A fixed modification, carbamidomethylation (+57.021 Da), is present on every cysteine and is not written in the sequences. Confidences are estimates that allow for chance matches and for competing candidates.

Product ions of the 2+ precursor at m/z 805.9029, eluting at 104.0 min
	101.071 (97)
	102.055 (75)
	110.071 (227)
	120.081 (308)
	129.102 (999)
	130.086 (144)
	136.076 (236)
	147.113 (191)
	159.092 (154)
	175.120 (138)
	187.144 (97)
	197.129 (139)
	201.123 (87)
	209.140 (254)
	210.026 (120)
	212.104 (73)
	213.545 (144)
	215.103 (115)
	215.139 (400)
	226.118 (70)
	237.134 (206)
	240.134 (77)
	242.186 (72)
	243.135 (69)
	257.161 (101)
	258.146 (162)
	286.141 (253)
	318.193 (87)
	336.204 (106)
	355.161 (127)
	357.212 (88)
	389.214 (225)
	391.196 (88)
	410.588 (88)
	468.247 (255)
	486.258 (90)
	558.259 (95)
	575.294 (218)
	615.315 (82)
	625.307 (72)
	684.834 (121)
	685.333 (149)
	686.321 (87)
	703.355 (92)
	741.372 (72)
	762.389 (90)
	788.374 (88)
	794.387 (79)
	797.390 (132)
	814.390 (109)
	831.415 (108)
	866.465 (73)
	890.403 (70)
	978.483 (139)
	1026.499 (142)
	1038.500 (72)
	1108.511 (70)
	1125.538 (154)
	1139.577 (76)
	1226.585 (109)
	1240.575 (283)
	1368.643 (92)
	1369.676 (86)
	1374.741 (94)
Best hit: ELKDFFQQWNQK
Confidence: almost certain
Mods: none
Molecular formula: C75H107N19O21
Calculated mass: 1609.7889 Da
Mass error: +1.5 ppm
Intensity explained: 61%
Backbone bonds with an ion: 10 of 11
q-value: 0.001
Order not shown by the fragments: N10-Q11
Labelled peaks: 129.102 -> y1-H2O, 215.139 -> a2, 120.081 -> imm F, 1240.575 -> y9, 468.247 -> b4-H2O, 389.214 -> y3, 575.294 -> y4, 147.113 -> y1, 258.146 -> y2-NH3, 159.092 -> imm W, 1125.538 -> y8, 685.333 -> y10^2 iso1, 130.086 -> y1-NH3, 978.483 -> y7, 797.390 -> prec-NH3^2, 684.834 -> y10^2, 814.390 -> y6-NH3, 831.415 -> y6, 257.161 -> y2-H2O, 101.071 -> imm Q, 558.259 -> y4-NH3, 1368.643 -> y10, 703.355 -> y5, 486.258 -> b4, 762.389 -> b6-H2O, 357.212 -> LKD internal, 391.196 -> KDF internal, 686.321 -> y5-NH3, 615.315 -> b5-H2O, 102.055 -> a1, 741.372 -> y11^2, 242.186 -> LK internal, 1108.511 -> y8-NH3, 243.135 -> b2

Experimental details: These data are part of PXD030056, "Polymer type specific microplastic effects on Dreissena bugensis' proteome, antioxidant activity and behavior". Organism of origin: Dreissena rostriformis bugensis. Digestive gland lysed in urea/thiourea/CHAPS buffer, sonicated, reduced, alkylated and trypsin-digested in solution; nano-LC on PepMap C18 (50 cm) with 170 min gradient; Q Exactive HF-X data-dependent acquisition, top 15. Experimental condition: material: digestive gland. The digest was prepared with trypsin. Data acquired on Q Exactive HF-X.